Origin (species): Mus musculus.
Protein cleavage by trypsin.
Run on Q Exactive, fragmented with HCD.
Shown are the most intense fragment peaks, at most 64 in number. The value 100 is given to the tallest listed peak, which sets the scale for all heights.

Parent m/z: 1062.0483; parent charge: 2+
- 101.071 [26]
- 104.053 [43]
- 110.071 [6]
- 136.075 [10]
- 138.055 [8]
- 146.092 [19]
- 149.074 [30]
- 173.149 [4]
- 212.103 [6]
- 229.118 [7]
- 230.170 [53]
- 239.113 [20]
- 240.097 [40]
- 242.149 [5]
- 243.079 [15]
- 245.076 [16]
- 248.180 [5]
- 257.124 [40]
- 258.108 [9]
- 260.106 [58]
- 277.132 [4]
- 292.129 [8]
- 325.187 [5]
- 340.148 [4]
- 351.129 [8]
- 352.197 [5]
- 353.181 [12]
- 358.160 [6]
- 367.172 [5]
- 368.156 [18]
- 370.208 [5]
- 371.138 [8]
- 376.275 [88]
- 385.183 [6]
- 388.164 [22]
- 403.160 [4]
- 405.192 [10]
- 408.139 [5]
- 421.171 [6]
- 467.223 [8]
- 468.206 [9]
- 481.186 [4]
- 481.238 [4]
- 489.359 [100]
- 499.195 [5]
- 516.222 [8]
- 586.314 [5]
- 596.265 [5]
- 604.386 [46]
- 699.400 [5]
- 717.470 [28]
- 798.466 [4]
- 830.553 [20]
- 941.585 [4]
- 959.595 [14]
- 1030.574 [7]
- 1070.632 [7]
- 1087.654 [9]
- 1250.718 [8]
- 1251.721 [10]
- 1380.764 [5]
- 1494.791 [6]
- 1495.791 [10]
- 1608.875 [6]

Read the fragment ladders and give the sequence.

The precursor sits at m/z 1062.0483 with charge 2+, so the neutral mass is 2122.082 Da.

y ions in order from the C-terminus, measured from water plus a proton (19.018):
y1 376.275: +357.257 = K(+229.16)
y2 489.359: +113.084 = L/I
y3 604.386: +115.027 = D
y4 717.470: +113.084 = L/I
y5 830.553: +113.083 = L/I
y6 959.595: +129.042 = E
y7 1087.654: +128.059 = Q
y8 1250.718: +163.064 = Y
y10 1494.791: +244.073 = a gap that fits D + E, or M(+15.99) + P (order open)
Subtract the last y ion from the whole peptide (MH+): 628.30 = an unassigned stretch

b fragments, read from the N-terminus, starting with one proton (1.007):
b2 260.106: +259.099 = a gap that fits C(+57.02) + V, or M + Q (order open)
b3 388.164: +128.058 = Q
b4 516.222: +128.058 = Q

Between the cleavages of b 516.222 and y 1494.791, by the precursor mass: 113.08 = L/I

These singly charged ions give only part of the sequence: <259.099>QQL<244.073>YQELLDLK(+229.16). L is written for L/I.

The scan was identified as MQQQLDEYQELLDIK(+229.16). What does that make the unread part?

- MQ: calculated 259.099, observed 259.099
- DE: calculated 244.070, observed 244.073
Whole peptide: calculated 2122.082 Da, measured 2122.082.

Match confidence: 0.99
Peak labels: 376.275 y1+ | 489.359 y2+ | 604.386 y3+ | 717.470 y4+ | 830.553 y5+ | 959.595 y6+ | 1087.654 y7+ | 1250.718 y8+ | 1494.791 y10+ | 260.106 b2+ | 388.164 b3+ | 516.222 b4+ | 941.585 y6-H2O+ | 1070.632 y7-NH3+ | 243.079 b2-NH3+ | 371.138 b3-NH3+ | 499.195 b4-NH3+ | 229.118 internal LD | 240.097 internal QE-H2O | 242.149 internal QL | 245.076 internal DE | 257.124 internal QQ | 258.108 internal QE | 292.129 internal YQ | 340.148 internal LDE-H2O | 358.160 internal LDE | 370.208 internal QQL | 385.183 internal QQQ | 403.160 internal EYQ-H2O | 408.139 internal DEY | 421.171 internal EYQ | 101.071 imm. Q | 104.053 imm. M | 136.075 imm. Y | 230.170 whole tag | 1251.721 y8+ isotope | 1495.791 y10+ isotope